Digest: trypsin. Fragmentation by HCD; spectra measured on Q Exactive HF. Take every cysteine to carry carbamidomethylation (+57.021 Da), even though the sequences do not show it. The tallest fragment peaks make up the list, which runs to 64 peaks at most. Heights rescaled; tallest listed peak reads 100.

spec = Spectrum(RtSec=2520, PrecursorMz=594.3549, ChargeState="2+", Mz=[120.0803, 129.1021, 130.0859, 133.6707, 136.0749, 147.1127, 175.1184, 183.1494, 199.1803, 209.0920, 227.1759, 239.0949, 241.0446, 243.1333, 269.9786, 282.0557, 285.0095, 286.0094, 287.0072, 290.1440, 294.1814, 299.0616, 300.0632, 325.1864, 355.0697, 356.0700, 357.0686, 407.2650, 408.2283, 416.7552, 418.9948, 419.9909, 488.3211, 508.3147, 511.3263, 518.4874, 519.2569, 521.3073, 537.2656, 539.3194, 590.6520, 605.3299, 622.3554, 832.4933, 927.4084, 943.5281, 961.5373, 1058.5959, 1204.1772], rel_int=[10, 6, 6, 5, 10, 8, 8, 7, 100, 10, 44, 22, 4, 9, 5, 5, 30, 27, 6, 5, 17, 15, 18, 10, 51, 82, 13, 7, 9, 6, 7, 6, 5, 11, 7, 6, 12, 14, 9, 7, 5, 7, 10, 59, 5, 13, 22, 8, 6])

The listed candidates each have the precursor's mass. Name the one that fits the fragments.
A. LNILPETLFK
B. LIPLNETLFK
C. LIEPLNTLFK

C. The b and y ions that match come to 4 for A, 6 for B and 9 for C.

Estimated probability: 0.99
Assignments: 120.0803: F immonium; 129.1021: y1-H2O; 130.0859: y1-NH3; 147.1127: y1; 199.1803: a2; 227.1759: b2; 243.1333: IE internal; 294.1814: y2; 325.1864: PLN internal; 407.2650: y3; 416.7552: y7^2; 508.3147: y4; 539.3194: PLNTL internal; 605.3299: y5-NH3; 622.3554: y5; 832.4933: y7; 943.5281: y8-H2O; 961.5373: y8